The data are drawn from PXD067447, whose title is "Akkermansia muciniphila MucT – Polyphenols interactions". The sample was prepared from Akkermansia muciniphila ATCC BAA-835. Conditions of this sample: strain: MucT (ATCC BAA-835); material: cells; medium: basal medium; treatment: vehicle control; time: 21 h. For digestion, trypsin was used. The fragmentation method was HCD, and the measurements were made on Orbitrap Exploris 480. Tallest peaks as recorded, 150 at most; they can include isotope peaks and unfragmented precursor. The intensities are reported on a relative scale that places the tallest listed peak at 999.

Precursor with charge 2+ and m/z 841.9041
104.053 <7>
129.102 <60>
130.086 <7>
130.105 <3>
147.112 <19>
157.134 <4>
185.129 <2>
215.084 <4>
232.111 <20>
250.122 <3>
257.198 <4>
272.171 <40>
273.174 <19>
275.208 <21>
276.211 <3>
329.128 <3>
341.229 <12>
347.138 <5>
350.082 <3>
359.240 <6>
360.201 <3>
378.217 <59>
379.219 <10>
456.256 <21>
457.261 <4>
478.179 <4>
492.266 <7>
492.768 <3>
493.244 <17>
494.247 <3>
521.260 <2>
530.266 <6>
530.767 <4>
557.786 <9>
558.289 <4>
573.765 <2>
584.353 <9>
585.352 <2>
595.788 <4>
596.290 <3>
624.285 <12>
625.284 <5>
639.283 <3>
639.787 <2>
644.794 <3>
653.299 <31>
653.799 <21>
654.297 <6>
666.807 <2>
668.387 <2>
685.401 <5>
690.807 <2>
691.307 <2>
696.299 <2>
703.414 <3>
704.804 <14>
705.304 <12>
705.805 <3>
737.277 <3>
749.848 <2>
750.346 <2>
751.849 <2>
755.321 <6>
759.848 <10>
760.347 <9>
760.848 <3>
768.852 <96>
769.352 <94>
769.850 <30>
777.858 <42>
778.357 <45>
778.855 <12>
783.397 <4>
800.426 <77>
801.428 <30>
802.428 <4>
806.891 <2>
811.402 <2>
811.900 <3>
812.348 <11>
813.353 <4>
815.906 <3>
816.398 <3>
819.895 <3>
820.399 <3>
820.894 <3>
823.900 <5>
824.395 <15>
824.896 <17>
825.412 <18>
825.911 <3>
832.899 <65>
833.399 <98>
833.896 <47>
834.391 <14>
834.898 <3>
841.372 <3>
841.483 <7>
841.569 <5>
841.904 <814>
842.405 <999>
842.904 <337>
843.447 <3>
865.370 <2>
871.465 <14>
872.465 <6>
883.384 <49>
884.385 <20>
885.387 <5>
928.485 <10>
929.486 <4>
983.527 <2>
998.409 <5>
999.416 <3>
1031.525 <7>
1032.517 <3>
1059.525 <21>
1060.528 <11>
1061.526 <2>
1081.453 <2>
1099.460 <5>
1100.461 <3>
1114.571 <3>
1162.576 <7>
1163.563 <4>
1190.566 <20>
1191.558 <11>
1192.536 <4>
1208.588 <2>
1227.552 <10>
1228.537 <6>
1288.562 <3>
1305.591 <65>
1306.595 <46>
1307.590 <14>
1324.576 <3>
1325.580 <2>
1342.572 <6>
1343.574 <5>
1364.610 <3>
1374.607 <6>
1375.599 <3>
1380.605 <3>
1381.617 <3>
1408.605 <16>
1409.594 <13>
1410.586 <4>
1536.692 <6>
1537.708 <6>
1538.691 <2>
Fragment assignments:
147.112: y1 +K
275.208: y2 +K
378.217: y3 +C
493.244: y4 +D
624.285: y5 +M
755.321: y6 +M
812.348: y7 +G
883.384: y8 +A
998.409: y9 +D
1099.460: y10 +T
1227.552: y11 +K
1342.572: y12 +D
749.848: y13(2+) +R
185.129: b2 +AL
341.229: b3 +R
456.256: b4 +D
584.353: b5 +K
685.401: b6 +T
800.426: b7 +D
871.465: b8 +A
928.485: b9 +G
1059.525: b10 +M
530.266: b10(2+)
1190.566: b11 +M
595.788: b11(2+)
1305.591: b12 +D
653.299: b12(2+)
1408.605: b13 +C
704.804: b13(2+)
1536.692: b14 +K
768.852: b14(2+)
129.102: y1-H2O
130.086: y1-NH3
257.198: y2-H2O
865.370: y8-H2O
1081.453: y10-H2O
1324.576: y12-H2O
783.397: b7-NH3
521.260: b10-H2O(2+)
1288.562: b12-NH3
759.848: b14-H2O(2+)
157.134: a2
1031.525: a10
1162.576: a11
1380.605: a13
832.899: prec-H2O(2+)
833.399: prec-NH3(2+)
841.904: prec(2+)
232.111: int. CK
347.138: int. DCK
350.082: int. MDC
478.179: int. MDCK
104.053: imm. M
130.105: y1-H2O isotope
276.211: y2 isotope
379.219: y3 isotope
457.261: b4 isotope
494.247: y4 isotope
530.767: b10(2+) isotope
585.352: b5 isotope
596.290: b11(2+) isotope
625.284: y5 isotope
653.799: b12(2+) isotope
654.297: b12(2+) 2nd isotope
705.304: b13(2+) isotope
705.805: b13(2+) 2nd isotope
750.346: y13(2+) isotope
760.347: b14-H2O(2+) isotope
760.848: b14-H2O(2+) 2nd isotope
769.352: b14(2+) isotope
769.850: b14(2+) 2nd isotope
801.428: b7 isotope
802.428: b7 2nd isotope
813.353: y7 isotope
833.896: prec-NH3(2+) isotope
834.391: prec-NH3(2+) 2nd isotope
834.898: prec-NH3(2+) 3rd isotope
842.405: prec(2+) isotope
842.904: prec(2+) 2nd isotope
872.465: b8 isotope
884.385: y8 isotope
885.387: y8 2nd isotope
929.486: b9 isotope
999.416: y9 isotope
1060.528: b10 isotope
1061.526: b10 2nd isotope
1100.461: y10 isotope
1306.595: b12 isotope
1307.590: b12 2nd isotope
1325.580: y12-H2O isotope
1343.574: y12 isotope
1381.617: a13 isotope
1537.708: b14 isotope
Possible peptides:
- ALRDKTDAGMMDCKK (prob. 0.99)
Mods: none | Elemental formula: C67H119N21O23S3 | Calculated monoisotopic mass: 1681.7950 Da | Precursor error: -0.8 ppm | Intensity explained: 90% | Cleavages seen: 13 of 14 | Protein match: Elongation factor Ts (tsf, B2UPX5) | Protein's organism: Akkermansia muciniphila | Measured neutral mass: 1681.794 Da